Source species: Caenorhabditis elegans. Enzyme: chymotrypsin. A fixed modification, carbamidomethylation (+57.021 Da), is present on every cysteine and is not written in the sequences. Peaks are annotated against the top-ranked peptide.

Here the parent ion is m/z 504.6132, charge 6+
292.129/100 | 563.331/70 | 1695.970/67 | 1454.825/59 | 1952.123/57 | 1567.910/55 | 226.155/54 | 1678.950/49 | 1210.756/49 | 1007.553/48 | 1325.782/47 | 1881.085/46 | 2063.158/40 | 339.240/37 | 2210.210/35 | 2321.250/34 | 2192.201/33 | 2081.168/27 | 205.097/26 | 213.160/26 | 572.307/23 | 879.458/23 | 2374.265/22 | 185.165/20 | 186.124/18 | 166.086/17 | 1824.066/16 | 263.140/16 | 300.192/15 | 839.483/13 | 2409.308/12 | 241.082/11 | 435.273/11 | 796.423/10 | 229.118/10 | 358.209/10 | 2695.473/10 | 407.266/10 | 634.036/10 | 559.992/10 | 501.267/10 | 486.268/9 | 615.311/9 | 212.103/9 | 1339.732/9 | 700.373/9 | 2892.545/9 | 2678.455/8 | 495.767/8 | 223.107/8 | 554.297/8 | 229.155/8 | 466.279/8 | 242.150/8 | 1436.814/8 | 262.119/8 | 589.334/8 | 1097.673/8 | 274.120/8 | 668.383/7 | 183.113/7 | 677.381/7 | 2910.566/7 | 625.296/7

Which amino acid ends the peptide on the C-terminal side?
Tyrosine (Y).

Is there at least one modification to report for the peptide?
None.

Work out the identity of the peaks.
466.279 y3+ +KRY; 563.331 y4+ +P; 1097.673 y8+; 1210.756 y9+ +I; 1325.782 y10+ +D; 1454.825 y11+ +E; 1567.910 y12+ +I; 1695.970 y13+ +Q; 1824.066 y14+ +K; 1881.085 y15+ +G; 1952.123 y16+ +A; 2081.168 y17+ +E; 2210.210 y18+ +E; 2409.308 y20+ +AQ; 2695.473 y23+ +KGT; 229.118 b2+ +ID; 1436.814 y11-H2O+; 1678.950 y13-NH3+; 839.483 y13-H2O++; 2063.158 y17-H2O+; 2192.201 y18-H2O+; 2321.250 y19-NH3+; 2678.455 y23-NH3+; 1339.732 y23-NH3++; 2892.545 y25-NH3+; 796.423 b8-NH3+; 300.192 a3+; 186.124 internal KG; 226.155 internal PK; 242.150 internal QI; 358.209 internal KGTA

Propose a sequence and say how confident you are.
IDVKGTAQEEAGKQIEDIIRKHPKRY - near certain, 99%

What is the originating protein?
phytanoyl-CoA dioxygenase (phyh-1, O62514), residues 274 to 299.

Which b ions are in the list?
b2.

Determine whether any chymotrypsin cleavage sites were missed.
It has none.